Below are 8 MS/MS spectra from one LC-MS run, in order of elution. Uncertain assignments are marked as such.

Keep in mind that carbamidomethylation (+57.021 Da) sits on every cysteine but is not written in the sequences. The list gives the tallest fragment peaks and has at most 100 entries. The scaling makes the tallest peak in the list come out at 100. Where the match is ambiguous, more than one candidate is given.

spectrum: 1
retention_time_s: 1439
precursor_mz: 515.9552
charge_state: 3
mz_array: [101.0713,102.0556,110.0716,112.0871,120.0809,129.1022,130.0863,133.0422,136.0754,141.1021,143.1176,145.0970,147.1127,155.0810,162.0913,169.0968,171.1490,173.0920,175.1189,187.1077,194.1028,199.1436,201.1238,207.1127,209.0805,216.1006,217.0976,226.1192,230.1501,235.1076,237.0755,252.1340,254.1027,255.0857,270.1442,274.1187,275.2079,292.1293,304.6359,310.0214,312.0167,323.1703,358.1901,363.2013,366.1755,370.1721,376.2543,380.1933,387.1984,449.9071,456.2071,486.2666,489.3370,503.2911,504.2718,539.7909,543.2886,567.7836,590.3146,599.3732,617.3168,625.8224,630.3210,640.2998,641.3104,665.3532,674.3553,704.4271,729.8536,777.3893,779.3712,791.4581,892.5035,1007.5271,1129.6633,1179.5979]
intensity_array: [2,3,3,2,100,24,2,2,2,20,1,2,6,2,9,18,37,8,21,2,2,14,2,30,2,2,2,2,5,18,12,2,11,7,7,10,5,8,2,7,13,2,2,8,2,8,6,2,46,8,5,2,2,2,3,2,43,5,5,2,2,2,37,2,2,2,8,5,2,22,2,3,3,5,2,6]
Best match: VVPATADTSSQLTKK
Estimated confidence: 0.99
Ions assigned: 147.11 is y1; 275.21 is y2; 376.25 is y3; 489.34 is y4; 704.43 is y6; 791.46 is y7; 892.50 is y8; 1007.53 is y9; 504.27 is y9++; 539.79 is y10++; 590.31 is y11++; 625.82 is y12++; 674.36 is y13++; 449.91 is y13+++; 199.14 is b2; 129.10 is y1-H2O; 130.09 is y1-NH3; 617.32 is y12-NH3++; 665.35 is y13-H2O++; 171.15 is a2; 101.07 is immonium Q

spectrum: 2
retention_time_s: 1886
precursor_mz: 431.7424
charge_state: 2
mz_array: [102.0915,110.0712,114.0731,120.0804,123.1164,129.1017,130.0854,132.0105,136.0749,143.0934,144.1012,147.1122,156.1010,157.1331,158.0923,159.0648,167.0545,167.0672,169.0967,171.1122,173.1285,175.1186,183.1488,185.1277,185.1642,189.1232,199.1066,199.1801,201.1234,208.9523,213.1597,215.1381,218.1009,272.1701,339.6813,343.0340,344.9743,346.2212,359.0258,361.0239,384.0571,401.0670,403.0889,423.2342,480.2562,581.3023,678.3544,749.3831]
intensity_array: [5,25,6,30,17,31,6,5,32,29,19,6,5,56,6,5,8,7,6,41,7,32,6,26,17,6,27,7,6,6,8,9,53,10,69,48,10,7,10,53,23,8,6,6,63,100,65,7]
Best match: IAPTGFTR
Estimated confidence: 0.99
Ions assigned: 175.12 is y1; 423.23 is y3; 480.26 is y4; 581.30 is y5; 678.35 is y6; 339.68 is y6++; 185.13 is b2; 158.09 is y1-NH3; 157.13 is a2; 169.10 is int. AP; 171.11 is int. PT-CO; 199.11 is int. PT; 120.08 is immonium F

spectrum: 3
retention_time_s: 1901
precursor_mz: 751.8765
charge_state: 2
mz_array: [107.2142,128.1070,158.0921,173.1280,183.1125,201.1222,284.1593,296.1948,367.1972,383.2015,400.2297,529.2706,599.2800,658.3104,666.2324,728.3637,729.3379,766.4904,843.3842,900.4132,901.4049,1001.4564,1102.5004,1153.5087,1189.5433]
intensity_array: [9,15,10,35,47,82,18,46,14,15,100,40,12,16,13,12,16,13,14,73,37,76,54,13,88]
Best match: VTLSTTGNAQ(+0.98)EPAGR
Estimated confidence: 0.85
Could also be: VTLSTTGN(+0.98)AQEPAGR, probability 0.10
Localization is not certain.
Ions assigned, taking the likeliest candidate: 400.23 is y4; 529.27 is y5; 658.31 is y6; 729.34 is y7; 843.38 is y8; 900.41 is y9; 1001.46 is y10; 1102.50 is y11; 1189.54 is y12; 201.12 is b2; 158.09 is y1-NH3; 383.20 is y4-NH3; 183.11 is b2-H2O; 296.19 is b3-H2O; 173.13 is a2

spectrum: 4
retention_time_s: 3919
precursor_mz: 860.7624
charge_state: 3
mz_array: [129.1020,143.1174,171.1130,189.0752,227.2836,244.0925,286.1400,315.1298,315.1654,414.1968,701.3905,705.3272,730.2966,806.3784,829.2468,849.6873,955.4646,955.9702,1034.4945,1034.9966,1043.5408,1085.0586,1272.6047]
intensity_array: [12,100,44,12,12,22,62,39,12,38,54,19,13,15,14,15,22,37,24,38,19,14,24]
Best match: AVDAGVSAISVSNHGGN(+0.98)NLDGTPASIR
Estimated confidence: 0.80
Ions assigned: 701.39 is y7; 1043.54 is y10; 1272.60 is y13; 705.33 is y14++; 955.46 is y19++; 1034.49 is y21++; 171.11 is b2; 286.14 is b3; 414.20 is b5; 143.12 is a2; 244.09 is int. DAG; 315.17 is int. AGVS; 955.97 is y19++ iso1; 1035.00 is y21++ iso1

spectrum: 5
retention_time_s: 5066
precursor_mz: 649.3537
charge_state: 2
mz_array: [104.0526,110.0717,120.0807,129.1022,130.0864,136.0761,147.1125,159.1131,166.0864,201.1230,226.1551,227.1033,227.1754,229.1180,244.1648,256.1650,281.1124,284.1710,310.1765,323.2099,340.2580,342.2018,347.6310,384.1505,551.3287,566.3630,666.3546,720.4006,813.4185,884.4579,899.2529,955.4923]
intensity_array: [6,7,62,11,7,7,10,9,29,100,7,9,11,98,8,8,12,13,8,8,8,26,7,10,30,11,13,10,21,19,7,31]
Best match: DLLAAFDGPLHK picked at isotope +1
Estimated confidence: 0.99
Ions assigned: 147.11 is y1; 284.17 is y2; 551.33 is y5; 666.35 is y6; 813.42 is y7; 884.46 is y8; 955.49 is y9; 229.12 is b2; 342.20 is b3; 129.10 is y1-H2O; 130.09 is y1-NH3; 201.12 is a2; 227.18 is int. LL; 256.17 is int. LAA; 110.07 is immonium H; 120.08 is immonium F

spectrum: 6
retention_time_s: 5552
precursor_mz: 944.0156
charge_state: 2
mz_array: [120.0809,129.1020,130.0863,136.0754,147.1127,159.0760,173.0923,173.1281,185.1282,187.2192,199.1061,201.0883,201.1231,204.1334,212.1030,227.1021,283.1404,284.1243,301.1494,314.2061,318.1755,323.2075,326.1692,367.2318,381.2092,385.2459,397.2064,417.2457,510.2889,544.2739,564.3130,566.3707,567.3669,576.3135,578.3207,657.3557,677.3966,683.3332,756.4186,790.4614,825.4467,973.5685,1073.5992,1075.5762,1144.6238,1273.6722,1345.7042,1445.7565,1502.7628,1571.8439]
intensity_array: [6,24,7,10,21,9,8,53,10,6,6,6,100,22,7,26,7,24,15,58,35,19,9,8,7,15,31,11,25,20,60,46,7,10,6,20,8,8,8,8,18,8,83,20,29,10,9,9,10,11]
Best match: SLLAGTAEAPGELIFVNGK
Estimated confidence: 0.99
Ions assigned: 147.11 is y1; 204.13 is y2; 318.18 is y3; 417.25 is y4; 564.31 is y5; 677.40 is y6; 1073.60 is y10; 1144.62 is y11; 1273.67 is y12; 1445.76 is y14; 1502.76 is y15; 201.12 is b2; 314.21 is b3; 385.25 is b4; 129.10 is y1-H2O; 130.09 is y1-NH3; 301.15 is y3-NH3; 367.23 is b4-H2O; 173.13 is a2; 159.08 is int. GT; 173.09 is int. TA; 185.13 is int. LA; 201.09 is int. AE; 284.12 is int. PGE; 397.21 is int. PGEL; 510.29 is int. PGELI; 657.36 is int. PGELIF; 120.08 is immonium F

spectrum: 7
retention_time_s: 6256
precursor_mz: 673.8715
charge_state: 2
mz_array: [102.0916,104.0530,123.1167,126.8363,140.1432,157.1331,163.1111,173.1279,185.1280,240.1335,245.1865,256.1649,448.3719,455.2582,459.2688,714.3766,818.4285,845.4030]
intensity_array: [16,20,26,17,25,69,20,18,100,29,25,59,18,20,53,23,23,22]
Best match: ALAAGASTAMLGSLL
Estimated confidence: 0.90
Ions assigned: 245.19 is y2; 185.13 is b2; 256.16 is b3; 455.26 is b6; 714.38 is b9; 845.40 is b10; 157.13 is a2; 104.05 is immonium M

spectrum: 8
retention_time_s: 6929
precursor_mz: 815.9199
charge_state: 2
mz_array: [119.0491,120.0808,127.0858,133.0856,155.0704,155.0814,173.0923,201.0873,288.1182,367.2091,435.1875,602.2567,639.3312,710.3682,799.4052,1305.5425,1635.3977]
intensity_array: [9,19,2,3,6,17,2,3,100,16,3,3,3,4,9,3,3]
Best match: EALTELAAVVAAGFPGD
Estimated confidence: 0.90
Ions assigned: 288.12 is y3; 435.19 is y4; 201.09 is b2; 799.41 is b8; 639.33 is b6-H2O; 710.37 is b7-H2O; 173.09 is a2; 127.09 is int. PG-CO; 155.08 is int. PG; 120.08 is immonium F

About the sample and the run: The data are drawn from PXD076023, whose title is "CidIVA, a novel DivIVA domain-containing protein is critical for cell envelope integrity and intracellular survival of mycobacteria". The study examines the function of DivIVA-domain proteins of Mycobacterium smegmatis, here the interaction partners of Msm5083 in lipid biogenesis. Anti-FLAG immunoprecipitates from a strain expressing 3XFLAG-tagged Msm5083 and from a control strain carrying the empty 3XFLAG vector, both grown 12 h, were compared in four biological replicates each. Experimental condition: organism: Mycobacterium smegmatis; material: cell lysate immunoprecipitate; treatment: anti-FLAG pull-down; time: 12 h growth. Digestion protease: trypsin. Fragmentation was carried out by HCD, with orbitrap as the instrument.